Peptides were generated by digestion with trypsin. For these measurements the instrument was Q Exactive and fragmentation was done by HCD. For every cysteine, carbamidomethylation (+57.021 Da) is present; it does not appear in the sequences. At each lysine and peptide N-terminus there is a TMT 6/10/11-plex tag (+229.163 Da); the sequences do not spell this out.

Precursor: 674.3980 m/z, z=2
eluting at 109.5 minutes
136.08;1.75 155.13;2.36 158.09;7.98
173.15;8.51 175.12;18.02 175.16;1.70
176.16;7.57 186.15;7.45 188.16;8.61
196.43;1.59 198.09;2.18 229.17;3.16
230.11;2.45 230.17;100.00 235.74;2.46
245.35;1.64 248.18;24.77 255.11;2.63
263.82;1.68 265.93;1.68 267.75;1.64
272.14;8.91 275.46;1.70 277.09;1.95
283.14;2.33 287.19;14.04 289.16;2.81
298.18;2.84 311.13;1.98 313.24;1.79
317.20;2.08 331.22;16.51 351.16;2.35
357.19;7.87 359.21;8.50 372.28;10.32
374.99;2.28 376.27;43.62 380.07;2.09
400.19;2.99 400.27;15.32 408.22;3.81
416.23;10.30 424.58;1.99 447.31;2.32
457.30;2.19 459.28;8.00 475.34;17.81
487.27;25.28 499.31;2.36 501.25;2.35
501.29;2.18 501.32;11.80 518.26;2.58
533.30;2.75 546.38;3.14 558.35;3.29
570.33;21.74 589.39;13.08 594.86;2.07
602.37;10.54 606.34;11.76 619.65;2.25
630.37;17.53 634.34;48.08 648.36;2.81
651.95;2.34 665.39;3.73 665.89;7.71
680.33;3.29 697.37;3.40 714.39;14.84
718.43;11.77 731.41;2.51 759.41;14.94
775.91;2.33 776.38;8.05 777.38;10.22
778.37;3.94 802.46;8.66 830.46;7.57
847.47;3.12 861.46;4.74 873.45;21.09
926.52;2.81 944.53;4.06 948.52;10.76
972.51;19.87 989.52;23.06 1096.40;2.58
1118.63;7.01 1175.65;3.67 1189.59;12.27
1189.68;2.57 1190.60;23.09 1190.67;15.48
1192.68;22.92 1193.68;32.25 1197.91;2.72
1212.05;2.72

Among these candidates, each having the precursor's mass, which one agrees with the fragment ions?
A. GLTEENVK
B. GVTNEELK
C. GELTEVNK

GLTEENVK, option A. The b and y ions that match come to 13 for A, 3 for B and 8 for C.

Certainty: 0.99
Labelled peaks:
* 376.27 = y(1)
* 475.34 = y(2)
* 589.39 = y(3)
* 718.43 = y(4)
* 847.47 = y(5)
* 948.52 = y(6)
* 287.19 = b(1)
* 400.27 = b(2)
* 501.32 = b(3)
* 630.37 = b(4)
* 759.41 = b(5)
* 873.45 = b(6)
* 972.51 = b(7)
* 372.28 = a(2)
* 602.37 = a(4)
* 731.41 = a(5)
* 944.53 = a(7)
* 665.39 = parent-H2O^2
* 665.89 = parent-NH3^2
* 230.17 = whole tag
Apparently also in the isolation window: EGAFPVTQNR [z=2] - y(1) 175.12, y(2) 289.16, b(2) 416.23, b(3) 487.27, y(4) 518.26, b(4) 634.34, y(6) 714.39, b(6) 830.46, y(7) 861.46, y(9) 989.52